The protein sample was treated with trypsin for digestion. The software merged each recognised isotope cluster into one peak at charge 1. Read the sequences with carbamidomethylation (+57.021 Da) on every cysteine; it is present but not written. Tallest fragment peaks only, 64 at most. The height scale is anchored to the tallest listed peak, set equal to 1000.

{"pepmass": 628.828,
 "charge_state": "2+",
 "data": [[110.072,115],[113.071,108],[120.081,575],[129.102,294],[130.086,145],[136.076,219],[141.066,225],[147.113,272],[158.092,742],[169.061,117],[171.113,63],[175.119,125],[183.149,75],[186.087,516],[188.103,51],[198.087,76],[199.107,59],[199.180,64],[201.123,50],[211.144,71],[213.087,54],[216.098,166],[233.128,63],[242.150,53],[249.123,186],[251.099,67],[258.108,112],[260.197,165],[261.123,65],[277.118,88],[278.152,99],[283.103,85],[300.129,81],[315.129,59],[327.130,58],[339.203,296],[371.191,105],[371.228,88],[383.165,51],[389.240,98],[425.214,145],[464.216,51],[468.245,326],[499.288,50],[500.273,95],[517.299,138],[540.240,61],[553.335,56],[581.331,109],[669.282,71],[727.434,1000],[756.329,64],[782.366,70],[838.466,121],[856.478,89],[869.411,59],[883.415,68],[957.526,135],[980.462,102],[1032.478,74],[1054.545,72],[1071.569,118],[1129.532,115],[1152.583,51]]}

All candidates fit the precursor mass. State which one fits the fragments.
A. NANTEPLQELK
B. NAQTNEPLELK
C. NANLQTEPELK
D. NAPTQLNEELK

Candidate A: NANTEPLQELK. Matched b and y ions: 10 for A, 5 for B, 7 for C and 5 for D.

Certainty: 0.99
Fragment ions: y6 (727.434), a2 (158.092), b2 (186.087), int. EPLQ (468.245), int. PLQ (339.203), y1-18 (129.102), y1 (147.113), int. NT (216.098), y2 (260.197), y1-17 (130.086), y4 (517.299), y8 (957.526), y7-18 (838.466), y9 (1071.569), b2-17 (169.061), int. QE (258.108), int. PLQEL (581.331), int. LQE (371.191), y3 (389.240), y4-17 (500.273), y7 (856.478), y3-18 (371.228), b3-17 (283.103), b3 (300.129), int. NT-18 (198.087), int. PL-28 (183.149), y9-17 (1054.545), int. PL (211.144), int. LQ (242.150), int. NT-28 (188.103), b4-18 (383.165), y4-18 (499.288)